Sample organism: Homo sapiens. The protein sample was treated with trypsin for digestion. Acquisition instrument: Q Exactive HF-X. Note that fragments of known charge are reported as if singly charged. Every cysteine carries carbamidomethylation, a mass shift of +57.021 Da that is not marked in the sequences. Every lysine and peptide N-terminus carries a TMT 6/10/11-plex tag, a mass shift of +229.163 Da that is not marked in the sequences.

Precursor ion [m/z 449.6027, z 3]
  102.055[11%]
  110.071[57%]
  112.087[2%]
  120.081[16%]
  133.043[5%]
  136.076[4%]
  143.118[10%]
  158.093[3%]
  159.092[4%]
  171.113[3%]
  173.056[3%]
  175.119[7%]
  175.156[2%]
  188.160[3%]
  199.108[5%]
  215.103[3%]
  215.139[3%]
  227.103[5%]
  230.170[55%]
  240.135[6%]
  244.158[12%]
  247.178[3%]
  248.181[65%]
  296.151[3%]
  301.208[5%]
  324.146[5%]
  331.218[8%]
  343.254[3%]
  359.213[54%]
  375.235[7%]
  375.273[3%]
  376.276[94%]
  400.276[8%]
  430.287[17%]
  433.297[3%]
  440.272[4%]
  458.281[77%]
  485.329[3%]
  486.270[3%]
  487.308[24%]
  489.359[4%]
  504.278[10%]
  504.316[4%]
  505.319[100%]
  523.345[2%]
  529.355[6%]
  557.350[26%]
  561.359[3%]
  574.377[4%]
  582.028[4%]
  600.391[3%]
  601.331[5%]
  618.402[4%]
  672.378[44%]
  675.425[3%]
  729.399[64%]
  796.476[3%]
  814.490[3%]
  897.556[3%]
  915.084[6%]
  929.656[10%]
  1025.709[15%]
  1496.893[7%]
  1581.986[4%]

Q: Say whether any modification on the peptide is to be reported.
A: No, none to report.

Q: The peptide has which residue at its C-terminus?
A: Residue: lysine (K).

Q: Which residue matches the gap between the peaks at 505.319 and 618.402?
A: A residue mass of 113.084, that of leucine or isoleucine (L/I), matches the observed gap of 113.083.

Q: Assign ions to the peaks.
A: 376.276 (y1 +K), 505.319 (y2 +E), 618.402 (y3 +L), 675.425 (y4 +G), 359.213 (b1 +E), 458.281 (b2 +V), 557.350 (b3 +V), 672.378 (b4 +D), 729.399 (b5 +G), 487.308 (y2-H2O), 244.158 (y2-H2O++), 600.391 (y3-H2O), 440.272 (b2-H2O), 331.218 (a1), 430.287 (a2), 529.355 (a3), 143.118 (internal GL-CO), 171.113 (internal GL), 173.056 (internal DG), 215.103 (internal VD), 102.055 (imm E), 230.170 (tag ion)

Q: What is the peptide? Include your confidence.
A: EVVDGLEK (very strong)

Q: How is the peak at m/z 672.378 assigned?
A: m/z: 672.378 | Ion: b4 | Description: the first 4 residues (EVVD), charge 1+

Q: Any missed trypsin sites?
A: None were missed.

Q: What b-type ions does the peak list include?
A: b1, b2, b3, b4 and b5.

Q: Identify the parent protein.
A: Catechol O-methyltransferase (COMT, P21964), residues 252 to 259.